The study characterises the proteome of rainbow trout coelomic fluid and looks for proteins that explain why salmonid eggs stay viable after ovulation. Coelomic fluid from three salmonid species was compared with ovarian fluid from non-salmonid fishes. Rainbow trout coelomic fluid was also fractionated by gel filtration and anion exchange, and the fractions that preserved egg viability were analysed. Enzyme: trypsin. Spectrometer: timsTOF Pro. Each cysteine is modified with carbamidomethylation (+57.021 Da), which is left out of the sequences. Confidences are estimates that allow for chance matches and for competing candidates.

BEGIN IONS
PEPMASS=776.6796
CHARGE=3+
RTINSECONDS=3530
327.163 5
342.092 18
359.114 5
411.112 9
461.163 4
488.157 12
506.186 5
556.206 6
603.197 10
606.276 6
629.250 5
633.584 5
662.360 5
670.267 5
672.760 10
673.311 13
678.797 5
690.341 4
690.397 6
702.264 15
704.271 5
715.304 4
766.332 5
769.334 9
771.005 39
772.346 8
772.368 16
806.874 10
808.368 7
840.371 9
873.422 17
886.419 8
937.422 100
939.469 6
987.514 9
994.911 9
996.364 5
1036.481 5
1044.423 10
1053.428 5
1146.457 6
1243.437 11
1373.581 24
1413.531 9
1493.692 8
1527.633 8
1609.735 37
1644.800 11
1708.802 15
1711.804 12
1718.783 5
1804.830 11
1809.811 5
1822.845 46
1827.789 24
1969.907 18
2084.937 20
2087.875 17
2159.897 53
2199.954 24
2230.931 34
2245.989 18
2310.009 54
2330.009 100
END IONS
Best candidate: QDDFNVDDNTKVPAVM(+15.99)MNMK (0.40); else QDDFNVDDNTKVPAVMM(+15.99)NMK (0.35); else QDDFNVDDNTKVPAVMMNM(+15.99)K (0.25)
Protein match: Thyroxine-binding globulin (LOC116065880, A0A8C9YIC8)
Protein positions: 231-250
Annotation under the best match: b3-NH3 at 342.092, b3 at 359.114, b4 at 506.186, b5-NH3 at 603.197, y5 at 670.267, y12^2 at 690.341, b6-NH3 at 702.264, y6 at 769.334, precursor-NH3^3 at 771.005, y7 at 840.371, y8-CH4SO at 873.422, y8 at 937.422, y9 at 1036.481, b12-H2O at 1373.581, y14 at 1609.735, y15-CH4SO at 1644.800, y15 at 1708.802, y16-H2O at 1804.830, y16 at 1822.845, y17 at 1969.907, y18 at 2084.937, y19 at 2199.954